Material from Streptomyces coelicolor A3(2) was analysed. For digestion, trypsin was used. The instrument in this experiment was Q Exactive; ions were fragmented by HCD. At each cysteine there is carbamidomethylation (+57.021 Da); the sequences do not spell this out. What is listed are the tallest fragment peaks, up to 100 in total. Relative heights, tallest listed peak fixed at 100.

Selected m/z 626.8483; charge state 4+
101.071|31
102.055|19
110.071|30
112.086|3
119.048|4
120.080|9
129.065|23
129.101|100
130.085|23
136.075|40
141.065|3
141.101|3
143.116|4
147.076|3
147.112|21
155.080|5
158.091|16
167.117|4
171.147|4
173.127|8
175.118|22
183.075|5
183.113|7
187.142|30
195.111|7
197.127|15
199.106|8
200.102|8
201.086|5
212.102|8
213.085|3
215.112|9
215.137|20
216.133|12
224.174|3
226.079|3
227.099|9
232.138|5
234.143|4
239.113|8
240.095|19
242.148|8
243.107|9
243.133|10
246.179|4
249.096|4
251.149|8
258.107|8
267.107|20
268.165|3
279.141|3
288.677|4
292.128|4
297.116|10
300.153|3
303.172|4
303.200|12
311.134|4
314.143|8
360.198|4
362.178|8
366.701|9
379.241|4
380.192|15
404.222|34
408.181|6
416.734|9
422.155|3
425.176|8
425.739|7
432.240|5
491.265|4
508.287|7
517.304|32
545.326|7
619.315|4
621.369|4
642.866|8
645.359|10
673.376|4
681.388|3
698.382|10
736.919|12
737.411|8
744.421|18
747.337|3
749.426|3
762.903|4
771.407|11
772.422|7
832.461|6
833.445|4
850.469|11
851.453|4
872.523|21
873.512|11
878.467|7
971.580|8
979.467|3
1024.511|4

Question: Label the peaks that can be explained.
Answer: y1 (147.112), y2 (246.179), y3 (303.200), y4 (432.240), y5 (545.326), y6 (673.376), y7 (744.421), y8 (872.523), y9 (971.580), y12 2+ (642.866), y14 2+ (771.407), y16 2+ (878.467), b3 (379.241), b4 (508.287), b5 (621.369), b6 (749.426), b7 (850.469), b7 2+ (425.739), y1-H2O (129.101), y1-NH3 (130.085), y13-NH3 2+ (698.382), y14-NH3 2+ (762.903), b2-H2O (224.174), b4-NH3 (491.265), b6-NH3 2+ (366.701), b7-H2O (832.461), b7-NH3 (833.445), b7-H2O 2+ (416.734), int(LEG) (300.153), int(QAN) (314.143), int(IHE-H2O) (362.178), int(IHE) (380.192), imm. Q (101.071), imm. E (102.055), imm. H (110.071)

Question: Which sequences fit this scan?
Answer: KIHEIQTIEQANQVKAQLEGVK, 99%
Likely also present: SKAEAESLYQSKYEELQITAGR [z=4] - y1 (175.118), b2 (216.133), y2 (232.138), y4 (404.222), y5 (517.304), y6 (645.359), b9 (979.467)